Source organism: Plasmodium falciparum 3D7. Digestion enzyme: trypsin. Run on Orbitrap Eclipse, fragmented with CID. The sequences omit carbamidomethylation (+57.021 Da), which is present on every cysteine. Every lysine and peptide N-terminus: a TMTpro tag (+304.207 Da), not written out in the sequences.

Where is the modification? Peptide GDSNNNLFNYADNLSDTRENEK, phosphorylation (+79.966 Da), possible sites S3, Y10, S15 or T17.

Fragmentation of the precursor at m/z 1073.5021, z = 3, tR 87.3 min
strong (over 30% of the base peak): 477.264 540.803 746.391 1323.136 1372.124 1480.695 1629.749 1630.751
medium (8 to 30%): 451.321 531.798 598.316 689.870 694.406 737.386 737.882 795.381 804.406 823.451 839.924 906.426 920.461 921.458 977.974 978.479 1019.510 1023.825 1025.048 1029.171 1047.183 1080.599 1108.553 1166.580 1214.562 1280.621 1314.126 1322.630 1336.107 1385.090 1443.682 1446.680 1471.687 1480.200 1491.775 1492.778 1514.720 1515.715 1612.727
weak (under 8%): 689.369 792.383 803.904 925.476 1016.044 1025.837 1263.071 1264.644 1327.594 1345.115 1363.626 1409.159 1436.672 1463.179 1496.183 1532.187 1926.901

It is on S15, making the peptide GDSNNNLFNYADNLS[Phospho]DTRENEK. Ion evidence (y6^2+ at 540.803, y7^2+ at 598.316 and y6 at 1080.599) fits S15, not T17. y10^2+ at 795.381, b10 at 1443.682 and b12 at 1629.749 will fit S15 but will not fit Y10. The ion evidence from y10^2+ at 795.381, b7 at 1019.510 and b12 at 1629.749 matches a modified S15 and not a modification on S3.

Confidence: 0.99
Peak labels: 746.391 y10-H3PO4^2+, 540.803 y6^2+, 1630.751 b12 isotope, 1629.749 b12, 477.264 b2, 795.381 y10^2+, 1019.510 b7, 1166.580 b8, 1080.599 y6, 906.426 b6, 1322.630 y20-H3PO4^2+, 1280.621 b9, 598.316 y7^2+, 1492.778 y10-H3PO4 isotope, 451.321 y1, 1443.682 b10, 1491.775 y10-H3PO4, 978.479 y14-H3PO4^2+ isotope, 1612.727 b12-NH3, 1515.715 b11 isotope, 694.406 y3, 823.451 y4, 1514.720 b11, 977.974 y14-H3PO4^2+, 531.798 y6-H2O^2+, 689.870 y9-H3PO4^2+ isotope, 689.369 y9-H3PO4^2+, 792.383 b5, 1264.644 y8-H3PO4, 803.904 y11-H3PO4^2+